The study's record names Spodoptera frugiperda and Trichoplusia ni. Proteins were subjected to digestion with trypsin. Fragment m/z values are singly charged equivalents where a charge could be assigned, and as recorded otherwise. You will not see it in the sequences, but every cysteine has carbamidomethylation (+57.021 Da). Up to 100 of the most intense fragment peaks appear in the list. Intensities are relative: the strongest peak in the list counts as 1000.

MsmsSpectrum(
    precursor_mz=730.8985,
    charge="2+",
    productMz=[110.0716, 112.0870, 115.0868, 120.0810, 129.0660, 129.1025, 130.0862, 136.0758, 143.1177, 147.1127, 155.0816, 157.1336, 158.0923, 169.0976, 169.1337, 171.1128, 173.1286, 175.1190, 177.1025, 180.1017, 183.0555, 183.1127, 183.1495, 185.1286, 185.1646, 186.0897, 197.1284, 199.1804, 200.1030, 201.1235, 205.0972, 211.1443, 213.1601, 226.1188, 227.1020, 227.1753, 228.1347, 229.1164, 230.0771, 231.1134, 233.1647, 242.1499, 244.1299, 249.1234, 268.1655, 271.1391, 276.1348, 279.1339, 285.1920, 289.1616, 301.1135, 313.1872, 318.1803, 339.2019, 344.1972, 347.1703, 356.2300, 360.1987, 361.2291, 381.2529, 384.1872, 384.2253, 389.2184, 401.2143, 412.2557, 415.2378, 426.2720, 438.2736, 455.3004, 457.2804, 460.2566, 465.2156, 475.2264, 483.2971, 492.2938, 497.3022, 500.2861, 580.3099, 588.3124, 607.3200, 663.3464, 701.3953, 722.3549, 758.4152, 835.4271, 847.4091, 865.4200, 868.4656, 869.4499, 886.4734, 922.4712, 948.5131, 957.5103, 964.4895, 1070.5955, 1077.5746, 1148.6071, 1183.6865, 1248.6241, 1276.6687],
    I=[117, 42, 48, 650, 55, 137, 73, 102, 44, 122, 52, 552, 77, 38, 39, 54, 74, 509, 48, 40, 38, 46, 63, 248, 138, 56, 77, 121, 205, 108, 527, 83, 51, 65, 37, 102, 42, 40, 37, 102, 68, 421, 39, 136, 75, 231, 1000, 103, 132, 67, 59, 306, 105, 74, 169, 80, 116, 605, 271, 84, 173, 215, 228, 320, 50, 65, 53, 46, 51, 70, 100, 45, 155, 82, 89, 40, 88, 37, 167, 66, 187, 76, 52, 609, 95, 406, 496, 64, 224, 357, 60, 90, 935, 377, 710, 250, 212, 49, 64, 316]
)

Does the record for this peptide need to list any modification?
Yes, list oxidation on W8.

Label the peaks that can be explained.
y1 (175.1190); y3 (401.2143); y4 (500.2861); y5 (663.3464); y6 (865.4200); y7 (964.4895); y8 (1077.5746); y9 (1148.6071); y11 (1276.6687); b2 (185.1286); b3 (242.1499); b4 (313.1872); b5 (384.2253); y1-NH3 (158.0923); y3-NH3 (384.1872); y6-H2O (847.4091); a2 (157.1336); a4 (285.1920); a5 (356.2300); int. GAA (200.1030); int. VW[Oxidation]Y (465.2156); imm R-NH3 (112.0870); imm Y (136.0758)

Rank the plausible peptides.
AIGAALVW[Oxidation]YVPER (90%)